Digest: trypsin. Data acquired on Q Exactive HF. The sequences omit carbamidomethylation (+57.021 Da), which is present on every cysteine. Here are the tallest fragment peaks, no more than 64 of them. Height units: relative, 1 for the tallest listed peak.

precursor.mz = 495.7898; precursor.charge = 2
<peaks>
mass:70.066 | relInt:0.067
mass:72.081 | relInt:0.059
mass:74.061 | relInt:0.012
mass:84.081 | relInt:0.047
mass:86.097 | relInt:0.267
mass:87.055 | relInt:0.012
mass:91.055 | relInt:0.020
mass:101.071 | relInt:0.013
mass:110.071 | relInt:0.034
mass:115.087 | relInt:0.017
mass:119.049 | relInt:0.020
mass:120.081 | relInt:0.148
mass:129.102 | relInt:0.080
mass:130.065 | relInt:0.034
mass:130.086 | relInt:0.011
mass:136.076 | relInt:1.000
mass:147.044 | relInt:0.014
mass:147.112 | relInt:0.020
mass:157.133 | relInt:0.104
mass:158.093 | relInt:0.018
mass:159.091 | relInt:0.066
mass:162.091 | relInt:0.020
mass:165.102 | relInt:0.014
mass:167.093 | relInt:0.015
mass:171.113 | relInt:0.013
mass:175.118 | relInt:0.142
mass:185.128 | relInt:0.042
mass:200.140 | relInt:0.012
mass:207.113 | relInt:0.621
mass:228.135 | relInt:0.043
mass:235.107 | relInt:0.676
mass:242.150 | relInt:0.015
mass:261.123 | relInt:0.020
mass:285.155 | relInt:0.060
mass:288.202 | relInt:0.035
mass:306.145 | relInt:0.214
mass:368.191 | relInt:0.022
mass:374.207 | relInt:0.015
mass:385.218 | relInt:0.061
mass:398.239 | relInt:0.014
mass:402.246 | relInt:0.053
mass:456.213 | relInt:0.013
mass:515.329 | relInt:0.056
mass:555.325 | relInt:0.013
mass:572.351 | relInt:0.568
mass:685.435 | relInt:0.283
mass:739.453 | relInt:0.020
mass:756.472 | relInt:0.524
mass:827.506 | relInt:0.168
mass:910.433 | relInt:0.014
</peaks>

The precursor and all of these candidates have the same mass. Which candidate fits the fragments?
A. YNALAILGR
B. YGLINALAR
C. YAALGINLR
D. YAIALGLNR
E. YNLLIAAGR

C
The counts of b and y ions that match are 2 for A, 2 for B, 10 for C, 6 for D and 2 for E.

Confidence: 99%
Labelled peaks:
y1: 175.118
y2: 288.202
y3: 402.246
y4: 515.329
y5: 572.351
y6: 685.435
y7: 756.472
y8: 827.506
b2: 235.107
b3: 306.145
y1-17: 158.093
y3-17: 385.218
y5-17: 555.325
a2: 207.113
int. AL-28: 157.133
int. LG: 171.113
int. AL: 185.128
int. IN-28: 200.140
int. IN: 228.135
int. ALG: 242.150
int. GIN: 285.155
int. LGIN: 398.239
Imm-L/I: 86.097
Imm-N: 87.055
Imm-Y: 136.076